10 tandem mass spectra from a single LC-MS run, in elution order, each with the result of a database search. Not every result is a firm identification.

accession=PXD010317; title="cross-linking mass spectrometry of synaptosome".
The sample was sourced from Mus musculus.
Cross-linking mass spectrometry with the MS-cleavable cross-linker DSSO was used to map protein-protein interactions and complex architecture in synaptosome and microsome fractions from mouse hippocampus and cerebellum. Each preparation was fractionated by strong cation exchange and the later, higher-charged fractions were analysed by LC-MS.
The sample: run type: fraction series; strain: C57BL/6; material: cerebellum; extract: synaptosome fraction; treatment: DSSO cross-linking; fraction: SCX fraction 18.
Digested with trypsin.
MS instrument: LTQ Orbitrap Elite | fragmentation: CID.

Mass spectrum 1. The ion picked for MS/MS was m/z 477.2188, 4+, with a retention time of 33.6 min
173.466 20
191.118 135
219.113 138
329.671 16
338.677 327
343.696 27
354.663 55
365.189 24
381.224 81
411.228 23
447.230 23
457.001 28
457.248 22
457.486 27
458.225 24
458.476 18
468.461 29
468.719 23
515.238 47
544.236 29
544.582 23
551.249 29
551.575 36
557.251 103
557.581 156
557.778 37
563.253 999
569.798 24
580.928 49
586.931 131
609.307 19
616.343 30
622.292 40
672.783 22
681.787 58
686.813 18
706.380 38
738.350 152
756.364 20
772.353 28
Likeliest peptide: FAGSGNEENRN(+0.98)NAYPHK (0.55); or FAGSGNEEN(+0.98)RNNAYPHK (0.35); or FAGSGNEENRNN(+0.98)AYPHK (0.10)
The peaks do not settle the modification site.
Neutral mass: 1904.846 Da
Assignments for the leading candidate: 191.118 y3++, 219.113 b2, 365.189 y6++, 381.224 y3, 515.238 y13+++, 544.236 y14+++, 557.778 y9++, 563.253 y15+++, 586.931 y16+++, 622.292 y10++, 672.783 b13-H2O++, 681.787 b13++, 686.813 y11++, 772.353 y13++

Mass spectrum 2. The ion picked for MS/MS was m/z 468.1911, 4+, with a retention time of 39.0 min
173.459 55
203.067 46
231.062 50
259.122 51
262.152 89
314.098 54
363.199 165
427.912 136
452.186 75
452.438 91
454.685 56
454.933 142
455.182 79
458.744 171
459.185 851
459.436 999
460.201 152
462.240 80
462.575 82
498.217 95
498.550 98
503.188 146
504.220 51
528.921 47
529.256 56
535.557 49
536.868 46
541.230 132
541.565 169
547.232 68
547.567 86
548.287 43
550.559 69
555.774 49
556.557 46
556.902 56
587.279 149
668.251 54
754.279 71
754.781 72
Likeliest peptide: none found
Neutral mass: 1868.735 Da

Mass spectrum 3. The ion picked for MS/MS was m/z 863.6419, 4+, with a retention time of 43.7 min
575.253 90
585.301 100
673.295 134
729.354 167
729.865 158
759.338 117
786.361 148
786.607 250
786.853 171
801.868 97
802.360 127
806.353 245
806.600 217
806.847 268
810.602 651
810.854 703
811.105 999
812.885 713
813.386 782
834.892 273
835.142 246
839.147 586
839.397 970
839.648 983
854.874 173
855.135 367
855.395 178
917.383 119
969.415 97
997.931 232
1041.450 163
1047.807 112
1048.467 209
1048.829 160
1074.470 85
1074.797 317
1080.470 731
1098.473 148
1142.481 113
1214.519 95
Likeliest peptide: LVPRPGSGSSSGSSNSGSQPGS(+79.97)HPGSQSGSGERFR (0.25); or LVPRPGSGSSSGSSNSGSQPGSHPGSQSGS(+79.97)GERFR (0.10); or LVPRPGSGSSSGSSNSGSQPGSHPGSQS(+79.97)GSGERFR (0.10); or LVPRPGSGSSSGSSNSGSQPGSHPGS(+79.97)QSGSGERFR (0.10)
The peaks do not settle the modification site.
Neutral mass: 3450.538 Da
Assignments for the leading candidate: 585.301 b13++, 729.354 b16++, 810.602 y33++++, 810.854 y33++++ M+1, 811.105 y33++++ M+2, 812.885 y16-H3PO4++, 813.386 y16-H3PO4++ M+1, 839.147 p-H3PO4++++, 839.397 p-H3PO4++++ M+1, 839.648 p-H3PO4++++ M+2, 917.383 y17-NH3++, 969.415 y18++, 997.931 y19++, 1041.450 y20++, 1080.470 y33+++, 1098.473 y21++

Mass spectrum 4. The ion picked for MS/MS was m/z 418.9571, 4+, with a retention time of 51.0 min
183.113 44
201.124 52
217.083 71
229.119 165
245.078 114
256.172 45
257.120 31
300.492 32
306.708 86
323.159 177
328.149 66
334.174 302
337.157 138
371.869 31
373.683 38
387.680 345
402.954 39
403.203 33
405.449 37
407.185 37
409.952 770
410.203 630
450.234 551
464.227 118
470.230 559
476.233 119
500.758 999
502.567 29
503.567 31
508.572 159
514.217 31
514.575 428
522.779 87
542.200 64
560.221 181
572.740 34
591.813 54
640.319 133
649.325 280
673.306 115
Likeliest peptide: IDESS(+27.99)LTGESDHVKK (0.20); or IDES(+27.99)SLTGESDHVKK (0.20)
The peaks do not settle the modification site.
Neutral mass: 1671.799 Da
Assignments for the leading candidate: 201.124 a2, 217.083 internal-ES, 229.119 b2, 245.078 internal-DE, 256.172 y4++, 300.492 y8+++, 334.174 y9+++, 371.869 y10+++, 450.234 y8++, 500.758 y9++, 560.221 b5, 649.325 y12-H2O++, 673.306 b6

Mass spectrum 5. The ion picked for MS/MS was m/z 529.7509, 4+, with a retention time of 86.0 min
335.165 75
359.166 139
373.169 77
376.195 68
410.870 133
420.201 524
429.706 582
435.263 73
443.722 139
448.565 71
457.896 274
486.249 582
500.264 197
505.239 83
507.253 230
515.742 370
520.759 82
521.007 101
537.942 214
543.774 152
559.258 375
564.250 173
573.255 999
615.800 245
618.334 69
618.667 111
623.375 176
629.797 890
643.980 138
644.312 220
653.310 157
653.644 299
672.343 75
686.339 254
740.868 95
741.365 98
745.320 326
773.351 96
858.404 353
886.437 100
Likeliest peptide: SADKDPMLLS(+27.99)GTHVMEGSGR (0.35)
Neutral mass: 2114.974 Da
Assignments: 359.166 y4-NH3, 376.195 y4, 420.201 y12+++, 429.706 b8++, 457.896 y13+++, 486.249 b9++, 505.239 y5, 515.742 y10++, 564.250 y11-H2O++, 573.255 y11++, 629.797 y12++, 653.310 y18+++, 653.644 y18+++ M+1, 686.339 y13++, 745.320 b7, 858.404 b8

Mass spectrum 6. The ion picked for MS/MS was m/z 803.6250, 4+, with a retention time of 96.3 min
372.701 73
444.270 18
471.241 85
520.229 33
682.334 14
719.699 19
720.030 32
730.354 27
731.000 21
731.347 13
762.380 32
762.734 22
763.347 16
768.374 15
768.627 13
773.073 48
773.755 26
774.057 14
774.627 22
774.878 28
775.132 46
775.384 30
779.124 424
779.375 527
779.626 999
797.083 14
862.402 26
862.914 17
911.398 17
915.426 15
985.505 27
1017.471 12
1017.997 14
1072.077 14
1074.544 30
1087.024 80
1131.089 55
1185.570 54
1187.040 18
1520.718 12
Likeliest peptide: ATEGNRVTGVYELSLC(+57.02)HVADAGS(+79.97)PGMQRR (0.55)
Neutral mass: 3210.471 Da
Assignments: 372.701 y6++, 471.241 y9-H3PO4++, 520.229 y9++, 682.334 y13-H3PO4++, 730.354 b14-H2O++, 779.124 p-H3PO4++++, 779.375 p-H3PO4++++ M+1, 779.626 p-H3PO4++++ M+2, 862.402 y16-H3PO4++, 911.398 y7, 985.505 b10, 1087.024 b20++, 1185.570 b23-H3PO4++

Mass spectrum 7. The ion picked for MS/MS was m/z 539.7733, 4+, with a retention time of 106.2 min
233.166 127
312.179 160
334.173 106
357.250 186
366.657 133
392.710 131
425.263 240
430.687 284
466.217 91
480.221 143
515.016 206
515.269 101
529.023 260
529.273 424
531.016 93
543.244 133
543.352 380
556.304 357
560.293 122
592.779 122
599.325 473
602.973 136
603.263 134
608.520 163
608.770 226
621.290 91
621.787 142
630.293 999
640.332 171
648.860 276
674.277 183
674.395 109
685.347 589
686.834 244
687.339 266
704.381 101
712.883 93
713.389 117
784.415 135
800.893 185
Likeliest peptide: (+43.01)-GHLDHEQVGSVGLVEMLHR (0.80)
Neutral mass: 2155.064 Da
Assignments: 312.179 y2, 334.173 y5-H2O++, 366.657 b6++, 392.710 y6++, 425.263 y3, 430.687 b7++, 480.221 b8++, 543.244 b10-H2O++, 556.304 y4, 592.779 b11-H2O++, 599.325 y11++, 603.263 b5, 621.290 b12-H2O++, 630.293 b12++, 640.332 y17+++, 648.860 y12++, 685.347 y5, 686.834 b13++, 687.339 b13++ M+1, 704.381 y13-NH3++, 712.883 y13++, 713.389 y13++ M+1, 784.415 y6, 800.893 b15++

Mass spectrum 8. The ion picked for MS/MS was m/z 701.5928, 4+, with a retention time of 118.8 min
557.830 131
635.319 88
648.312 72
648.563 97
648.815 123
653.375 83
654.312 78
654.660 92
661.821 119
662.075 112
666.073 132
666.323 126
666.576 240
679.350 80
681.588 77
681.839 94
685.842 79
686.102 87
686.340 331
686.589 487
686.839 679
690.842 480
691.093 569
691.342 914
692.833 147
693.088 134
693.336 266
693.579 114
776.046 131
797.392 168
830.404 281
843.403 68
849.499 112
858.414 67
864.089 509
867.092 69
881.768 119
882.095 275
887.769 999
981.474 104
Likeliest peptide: none found
Neutral mass: 2802.342 Da

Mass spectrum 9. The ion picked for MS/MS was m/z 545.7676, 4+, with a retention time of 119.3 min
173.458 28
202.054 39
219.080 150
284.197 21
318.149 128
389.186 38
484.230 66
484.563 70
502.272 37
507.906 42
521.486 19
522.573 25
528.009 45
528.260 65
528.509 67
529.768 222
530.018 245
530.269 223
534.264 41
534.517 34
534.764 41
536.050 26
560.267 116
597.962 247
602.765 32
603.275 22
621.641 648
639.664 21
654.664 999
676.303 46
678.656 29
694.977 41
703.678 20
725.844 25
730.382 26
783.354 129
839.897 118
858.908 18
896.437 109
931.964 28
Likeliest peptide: AM(+15.99)VALIDVFHQYS(+27.99)GREGDK (0.75)
Neutral mass: 2179.041 Da
Assignments: 219.080 b2, 284.197 internal-VAL, 318.149 b3, 389.186 b4, 484.230 y12+++, 484.563 y12+++ M+1, 502.272 b5, 522.573 y13+++, 528.009 y18++++, 528.260 y18++++ M+1, 528.509 y18++++ M+2, 529.768 p-CH4SO++++, 530.018 p-CH4SO++++ M+1, 530.269 p-CH4SO++++ M+2, 560.267 y14+++, 597.962 y15+++, 621.641 y16+++, 654.664 y17+++, 676.303 y11++, 678.656 b18+++, 703.678 y18+++, 725.844 y12++, 730.382 b7, 783.354 y13++, 839.897 y14++, 896.437 y15++, 931.964 y16++

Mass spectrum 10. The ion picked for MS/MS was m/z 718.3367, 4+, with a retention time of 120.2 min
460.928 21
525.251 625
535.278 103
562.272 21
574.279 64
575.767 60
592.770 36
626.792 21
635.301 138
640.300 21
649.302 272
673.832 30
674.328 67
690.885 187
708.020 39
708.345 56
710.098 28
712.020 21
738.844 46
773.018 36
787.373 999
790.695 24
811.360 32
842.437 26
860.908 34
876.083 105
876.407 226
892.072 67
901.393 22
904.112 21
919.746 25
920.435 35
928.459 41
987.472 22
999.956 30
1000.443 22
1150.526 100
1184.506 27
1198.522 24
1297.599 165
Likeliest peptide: unidentified
Neutral mass: 2869.318 Da